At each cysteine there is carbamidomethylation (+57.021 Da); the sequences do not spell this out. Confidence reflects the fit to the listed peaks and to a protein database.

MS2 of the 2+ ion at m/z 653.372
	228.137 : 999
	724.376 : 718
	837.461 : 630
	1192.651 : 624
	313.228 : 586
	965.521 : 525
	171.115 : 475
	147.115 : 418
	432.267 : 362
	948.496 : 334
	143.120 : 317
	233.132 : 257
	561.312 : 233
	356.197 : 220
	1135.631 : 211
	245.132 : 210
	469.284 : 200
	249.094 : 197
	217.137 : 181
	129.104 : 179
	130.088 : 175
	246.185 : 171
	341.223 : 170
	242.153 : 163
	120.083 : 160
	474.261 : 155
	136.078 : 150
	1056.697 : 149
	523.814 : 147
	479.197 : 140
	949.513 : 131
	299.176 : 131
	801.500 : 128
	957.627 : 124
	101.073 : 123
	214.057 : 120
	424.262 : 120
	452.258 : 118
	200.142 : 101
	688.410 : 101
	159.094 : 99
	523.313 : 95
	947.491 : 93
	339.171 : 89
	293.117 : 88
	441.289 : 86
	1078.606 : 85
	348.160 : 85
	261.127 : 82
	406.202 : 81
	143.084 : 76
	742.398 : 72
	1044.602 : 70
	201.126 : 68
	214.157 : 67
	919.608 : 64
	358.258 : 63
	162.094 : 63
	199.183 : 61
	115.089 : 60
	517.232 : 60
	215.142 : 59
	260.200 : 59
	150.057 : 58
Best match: IGGLQIYEWVK
Match confidence: 99%
Modifications: none; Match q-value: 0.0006; Specificity: one end was not made by the enzyme
Ion assignments:
	228.137 : 999 [b3]
	724.376 : 718 [y5]
	837.461 : 630 [y6]
	1192.651 : 624 [y10]
	313.228 : 586 [a4]
	965.521 : 525 [y7]
	171.115 : 475 [b2]
	147.115 : 418 [y1]
	432.267 : 362 [y3]
	948.496 : 334 [y7-NH3]
	143.120 : 317 [a2]
	233.132 : 257 [?]
	561.312 : 233 [y4]
	356.197 : 220 [internal GGLQ]
	1135.631 : 211 [y9]
	245.132 : 210 [?]
	469.284 : 200 [b5]
	249.094 : 197 [?]
	217.137 : 181 [?]
	129.104 : 179 [y1-H2O]
	130.088 : 175 [y1-NH3]
	246.185 : 171 [y2]
	341.223 : 170 [b4]
	242.153 : 163 [internal LQ]
	120.083 : 160 [?]
	474.261 : 155 [y7-H2O^2+]
	136.078 : 150 [imm Y]
	1056.697 : 149 [?]
	523.814 : 147 [?]
	479.197 : 140 [internal YEW]
	949.513 : 131 [?]
	299.176 : 131 [internal GLQ]
	801.500 : 128 [?]
	957.627 : 124 [?]
	101.073 : 123 [imm Q]
	214.057 : 120 [?]
	424.262 : 120 [?]
	452.258 : 118 [b5-NH3]
	200.142 : 101 [a3]
	688.410 : 101 [?]
	159.094 : 99 [imm W]
	523.313 : 95 [?]
	947.491 : 93 [?]
	339.171 : 89 [?]
	293.117 : 88 [internal YE]
	441.289 : 86 [a5]
	1078.606 : 85 [y8]
	348.160 : 85 [?]
	261.127 : 82 [?]
	406.202 : 81 [internal IYE]
	143.084 : 76 [?]
	742.398 : 72 [?]
	1044.602 : 70 [?]
	201.126 : 68 [?]
	214.157 : 67 [internal LQ-CO]
	919.608 : 64 [?]
	358.258 : 63 [?]
	162.094 : 63 [?]
	199.183 : 61 [?]
	115.089 : 60 [?]
	517.232 : 60 [?]
	215.142 : 59 [?]
	260.200 : 59 [?]
	150.057 : 58 [?]

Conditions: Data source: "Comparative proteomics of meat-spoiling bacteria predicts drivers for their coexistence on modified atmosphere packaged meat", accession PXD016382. The sample: material: bacterial cells; medium: meat simulation medium; time: exponential growth phase. The proteins were cleaved with trypsin. The mass spectrometer used was Q Exactive HF-X, with HCD as the fragmentation method.